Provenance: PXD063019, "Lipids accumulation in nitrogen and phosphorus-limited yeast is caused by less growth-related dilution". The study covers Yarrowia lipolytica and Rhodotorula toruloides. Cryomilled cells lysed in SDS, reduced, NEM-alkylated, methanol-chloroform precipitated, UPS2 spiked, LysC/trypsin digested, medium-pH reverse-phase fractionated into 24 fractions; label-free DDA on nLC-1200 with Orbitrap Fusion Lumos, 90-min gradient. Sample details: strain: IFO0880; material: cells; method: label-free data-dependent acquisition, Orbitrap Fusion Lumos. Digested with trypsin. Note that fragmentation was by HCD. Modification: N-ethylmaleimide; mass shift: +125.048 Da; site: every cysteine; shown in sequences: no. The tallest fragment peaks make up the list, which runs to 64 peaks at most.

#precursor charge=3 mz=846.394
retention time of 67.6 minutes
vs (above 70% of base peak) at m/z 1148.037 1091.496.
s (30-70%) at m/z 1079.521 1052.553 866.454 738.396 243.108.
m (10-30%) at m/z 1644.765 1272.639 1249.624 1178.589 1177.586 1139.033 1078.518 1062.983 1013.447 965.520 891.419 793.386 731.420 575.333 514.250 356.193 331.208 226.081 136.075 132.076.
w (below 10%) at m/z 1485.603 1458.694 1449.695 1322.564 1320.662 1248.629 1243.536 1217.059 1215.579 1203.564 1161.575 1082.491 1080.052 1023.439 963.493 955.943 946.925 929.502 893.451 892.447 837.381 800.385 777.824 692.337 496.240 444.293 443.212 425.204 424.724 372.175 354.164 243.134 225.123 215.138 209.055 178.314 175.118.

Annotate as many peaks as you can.
y(1) +R 175.12, y(3) +GV 331.21, y(4) +L 444.29, y(5) +M 575.33, y(6) +Y 738.40, y(7) +Q 866.45, y(8) +V 965.52, y(9) +S 1052.55, y(11) +GY 1272.64, y(13) +GE 1458.69, y(15) +GE 1644.77, y(16)²⁺ +H 891.42, y(17)²⁺ +E 955.94, y(18)²⁺ +D 1013.45, y(19)²⁺ +V 1062.98, y(20)²⁺ +G 1091.50, y(21)²⁺ +L 1148.04, b(2) +NQ 243.11, b(3) +L 356.19, b(13) 1322.56, y(12)-H2O²⁺ 692.34, y(17)-H2O²⁺ 946.93, y(20)-H2O²⁺ 1082.49, y(21)-H2O²⁺ 1139.03, y(22)-NH3²⁺ 1203.56, b(2)-NH3 226.08, b(15)-H2O²⁺ 777.82, imm(Y) 136.08

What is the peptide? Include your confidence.
NQLGVDEHGEGEGYSVQYMLGVR
ID confidence: very strong
Likely co-fragmented peptide: EIEAAVDAVTTADVMR [z=2] - b(2) 243.13, b(3) 372.18, b(4) 443.21, b(5) 514.25, y(7) 793.39, y(9) 963.49, y(10) 1078.52, y(11) 1177.59, y(12) 1248.63